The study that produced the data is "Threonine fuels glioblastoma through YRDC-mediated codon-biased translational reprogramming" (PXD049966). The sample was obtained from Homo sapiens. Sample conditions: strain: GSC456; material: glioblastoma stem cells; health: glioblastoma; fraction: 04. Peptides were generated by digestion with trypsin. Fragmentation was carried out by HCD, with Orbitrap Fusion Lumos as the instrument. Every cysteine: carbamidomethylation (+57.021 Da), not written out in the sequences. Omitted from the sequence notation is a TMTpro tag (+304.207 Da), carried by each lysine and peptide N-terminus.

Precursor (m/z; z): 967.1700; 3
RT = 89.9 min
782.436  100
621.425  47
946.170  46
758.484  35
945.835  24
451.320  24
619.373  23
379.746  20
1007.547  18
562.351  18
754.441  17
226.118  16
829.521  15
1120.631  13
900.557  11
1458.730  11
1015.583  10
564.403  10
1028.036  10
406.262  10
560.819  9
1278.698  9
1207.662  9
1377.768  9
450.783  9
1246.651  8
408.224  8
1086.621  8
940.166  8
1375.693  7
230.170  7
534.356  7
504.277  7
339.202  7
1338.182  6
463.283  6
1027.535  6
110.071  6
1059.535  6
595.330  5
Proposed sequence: TGVGYPQLSAVM[Oxidation]ECADAAHGLK 99%
Mods: oxidation on M12
Formula: C113[13C]14H205N29[15N]4O39S2
Calculated mass: 2898.4865 Da
Precursor mass error: +0.6 ppm
Matched intensity: 92%
Bond coverage: 20 of 21
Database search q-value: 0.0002
Species: Homo sapiens
Order taken from the database: P6-Q7
Peak annotations: 782.436 b5 | 621.425 y3 | 946.170 p-CH4SO^3 13C | 758.484 y4 | 945.835 p-CH4SO^3 | 451.320 y1 | 619.373 b4 | 379.746 y4^2 | 1007.547 b7 | 562.351 b3 | 754.441 a5 | 226.118 PQ internal | 829.521 y5 | 1120.631 b8 | 900.557 y6 | 1458.730 y11-CH4SO | 1015.583 y7 | 564.403 y2 | 1028.036 y17-CH4SO^2 13C | 406.262 b1 | 1278.698 b10 | 1207.662 b9 | 1377.768 b11 | 450.783 y6^2 | 1246.651 y9 | 1086.621 y8 | 1375.693 y10 | 534.356 a3 | 339.202 PQL internal | 463.283 b2 | 1027.535 y17-CH4SO^2 | 110.071 H immonium | 1059.535 y17^2